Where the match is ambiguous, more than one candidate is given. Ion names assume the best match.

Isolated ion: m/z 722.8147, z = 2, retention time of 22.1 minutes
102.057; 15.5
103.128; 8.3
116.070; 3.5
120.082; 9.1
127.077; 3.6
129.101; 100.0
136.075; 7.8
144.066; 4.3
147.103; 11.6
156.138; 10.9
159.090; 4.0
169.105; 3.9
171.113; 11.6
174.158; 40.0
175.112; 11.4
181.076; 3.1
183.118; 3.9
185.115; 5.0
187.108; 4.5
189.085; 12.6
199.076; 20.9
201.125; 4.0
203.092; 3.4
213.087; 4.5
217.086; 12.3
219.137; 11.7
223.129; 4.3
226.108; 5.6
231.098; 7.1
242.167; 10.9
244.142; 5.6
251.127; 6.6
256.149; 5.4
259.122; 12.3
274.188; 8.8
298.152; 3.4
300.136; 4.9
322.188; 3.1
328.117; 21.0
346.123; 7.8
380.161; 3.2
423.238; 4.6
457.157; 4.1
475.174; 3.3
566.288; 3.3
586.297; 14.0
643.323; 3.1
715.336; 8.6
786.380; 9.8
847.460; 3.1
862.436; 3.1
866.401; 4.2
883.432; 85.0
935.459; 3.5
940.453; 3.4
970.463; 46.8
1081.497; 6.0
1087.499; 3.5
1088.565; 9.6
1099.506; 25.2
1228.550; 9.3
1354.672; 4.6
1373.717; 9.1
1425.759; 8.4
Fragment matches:
ion	m/z
y2 +FR	322.188
y3 +T	423.238
y4 +Y	586.297
y5 +E	715.336
y6 +A	786.380
y7 +P	883.432
y8 +S	970.463
y9 +E	1099.506
y10 +E	1228.550
b2 +DT	217.086
b3 +E	346.123
b4 +E	475.174
y7-17	866.401
y9-18	1081.497
b3-18	328.117
b4-18	457.157
a2	189.085
int TE-18	213.087
int TE	231.098
immonium F	120.082
immonium Y	136.075
Putative peptide: DTEESPAEYTFR - 0.99
Molecular formula: C62H89N15O25
Intensity explained: 43%
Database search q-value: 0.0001
Neutral mass: 1443.615 Da
Stretches of unproven order: D1-T2, F11-R12

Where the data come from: The enzyme used for digestion was trypsin.